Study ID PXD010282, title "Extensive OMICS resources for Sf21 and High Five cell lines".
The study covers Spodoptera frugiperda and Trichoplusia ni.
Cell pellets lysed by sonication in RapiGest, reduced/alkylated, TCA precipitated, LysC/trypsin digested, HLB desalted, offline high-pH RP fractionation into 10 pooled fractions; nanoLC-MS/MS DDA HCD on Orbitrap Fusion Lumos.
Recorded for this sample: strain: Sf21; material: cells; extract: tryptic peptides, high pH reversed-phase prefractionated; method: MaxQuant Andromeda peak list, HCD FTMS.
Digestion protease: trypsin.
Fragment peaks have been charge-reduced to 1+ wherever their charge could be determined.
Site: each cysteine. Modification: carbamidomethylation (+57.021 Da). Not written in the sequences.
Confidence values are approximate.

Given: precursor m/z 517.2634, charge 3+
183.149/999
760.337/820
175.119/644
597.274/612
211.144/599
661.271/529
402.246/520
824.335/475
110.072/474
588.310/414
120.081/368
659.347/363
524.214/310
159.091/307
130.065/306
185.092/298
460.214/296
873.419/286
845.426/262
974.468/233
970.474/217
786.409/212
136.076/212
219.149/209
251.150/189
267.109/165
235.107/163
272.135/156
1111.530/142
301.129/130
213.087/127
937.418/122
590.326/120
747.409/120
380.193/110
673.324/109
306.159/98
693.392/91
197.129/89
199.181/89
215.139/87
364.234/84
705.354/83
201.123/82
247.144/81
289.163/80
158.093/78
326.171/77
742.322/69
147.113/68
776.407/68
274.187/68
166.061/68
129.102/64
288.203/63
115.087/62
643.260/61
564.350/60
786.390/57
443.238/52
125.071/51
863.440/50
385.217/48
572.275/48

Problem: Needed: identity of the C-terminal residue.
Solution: Arginine, i.e. R.

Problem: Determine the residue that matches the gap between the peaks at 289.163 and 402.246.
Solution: The gap equals 113.083 and corresponds to leucine or isoleucine (L/I), which has a residue mass of 113.084.

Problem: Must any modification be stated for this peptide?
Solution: No reportable modification.

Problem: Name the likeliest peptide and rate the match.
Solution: DPLLHEWAADLNR (high)

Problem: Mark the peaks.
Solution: 110.072 = imm H | 158.093 = y1-NH3+ | 159.091 = imm W | 175.119 = y1+ | 185.092 = a2+ | 213.087 = b2+ | 272.135 = y2-NH3+ | 289.163 = y2+ | 326.171 = b3+ | 364.234 = internal LLH | 380.193 = internal LHE | 385.217 = y3-NH3+ | 402.246 = y3+ | 588.310 = y5+ | 590.326 = internal PLLHE | 659.347 = y6+ | 705.354 = b6+ | 776.407 = internal PLLHEW | 845.426 = y7+ | 873.419 = b7-H2O+ | 974.468 = y8+ | 1111.530 = y9+